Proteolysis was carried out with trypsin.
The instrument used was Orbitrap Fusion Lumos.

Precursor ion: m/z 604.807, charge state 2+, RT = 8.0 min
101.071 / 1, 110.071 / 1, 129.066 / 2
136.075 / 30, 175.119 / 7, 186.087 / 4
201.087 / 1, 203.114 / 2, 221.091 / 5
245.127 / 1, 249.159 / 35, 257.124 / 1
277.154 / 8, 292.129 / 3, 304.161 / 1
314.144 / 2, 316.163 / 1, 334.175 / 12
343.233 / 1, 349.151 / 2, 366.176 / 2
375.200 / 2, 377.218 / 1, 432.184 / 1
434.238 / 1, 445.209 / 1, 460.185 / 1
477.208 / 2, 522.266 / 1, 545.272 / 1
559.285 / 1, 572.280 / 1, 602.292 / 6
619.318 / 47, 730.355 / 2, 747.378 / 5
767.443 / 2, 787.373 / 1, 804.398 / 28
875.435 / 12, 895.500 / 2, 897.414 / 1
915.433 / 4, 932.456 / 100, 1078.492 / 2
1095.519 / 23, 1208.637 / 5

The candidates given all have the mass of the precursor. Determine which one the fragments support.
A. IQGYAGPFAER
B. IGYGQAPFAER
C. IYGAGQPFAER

C, that is, IYGAGQPFAER.

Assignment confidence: high, 99%
Matched peaks:
175.119,y1
304.161,y2
375.200,y3
522.266,y4
619.318,y5
747.378,y6
804.398,y7
875.435,y8
932.456,y9
1095.519,y10
277.154,b2
334.175,b3
602.292,y5-NH3
730.355,y6-NH3
787.373,y7-NH3
915.433,y9-NH3
1078.492,y10-NH3
316.163,b3-H2O
572.280,b6-H2O
249.159,a2
129.066,int. GA
186.087,int. GQ
201.087,int. AE
221.091,int. YG
245.127,int. PF
257.124,int. AGQ
292.129,int. YGA
314.144,int. GAGQ
349.151,int. YGAG
445.209,int. PFAE
101.071,Q immonium
136.075,Y immonium